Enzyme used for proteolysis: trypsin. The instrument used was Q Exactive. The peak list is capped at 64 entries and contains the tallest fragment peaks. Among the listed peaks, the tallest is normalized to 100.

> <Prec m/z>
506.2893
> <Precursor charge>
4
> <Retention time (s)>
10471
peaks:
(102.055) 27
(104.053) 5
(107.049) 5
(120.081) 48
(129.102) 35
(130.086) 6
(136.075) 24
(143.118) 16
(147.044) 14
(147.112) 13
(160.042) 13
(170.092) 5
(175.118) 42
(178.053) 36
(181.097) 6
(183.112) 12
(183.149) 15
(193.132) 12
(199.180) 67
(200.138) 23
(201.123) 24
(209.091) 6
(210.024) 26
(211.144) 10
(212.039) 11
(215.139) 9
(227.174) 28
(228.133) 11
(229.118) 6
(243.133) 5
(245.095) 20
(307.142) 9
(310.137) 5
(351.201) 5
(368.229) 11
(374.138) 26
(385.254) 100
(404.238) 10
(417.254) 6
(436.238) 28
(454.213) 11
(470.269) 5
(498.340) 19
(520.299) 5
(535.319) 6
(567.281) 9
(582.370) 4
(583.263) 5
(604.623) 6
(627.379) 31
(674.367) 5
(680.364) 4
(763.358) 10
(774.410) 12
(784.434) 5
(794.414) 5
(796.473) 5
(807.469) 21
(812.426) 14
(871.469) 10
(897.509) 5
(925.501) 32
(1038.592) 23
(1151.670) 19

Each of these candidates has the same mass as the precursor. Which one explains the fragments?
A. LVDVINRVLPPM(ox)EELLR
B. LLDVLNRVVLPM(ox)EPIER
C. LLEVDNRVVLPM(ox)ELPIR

Chosen: C (LLEVDNRVVLPM(ox)ELPIR). Matched fragment ions of the b and y series: 1 for A, 3 for B and 13 for C.

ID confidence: almost certain
Explained peaks:
175.118	y1
385.254	y3
193.132	y3(2+)
498.340	y4
627.379	y5
774.410	y6
871.469	y7
436.238	y7(2+)
784.434	y13(2+)
227.174	b2
470.269	b8(2+)
1038.592	b9
1151.670	b10
368.229	y3-NH3
807.469	y7-CH4SO
404.238	y7-CH4SO(2+)
199.180	a2
374.138	internal PM(ox)E
102.055	E immonium
104.053	M immonium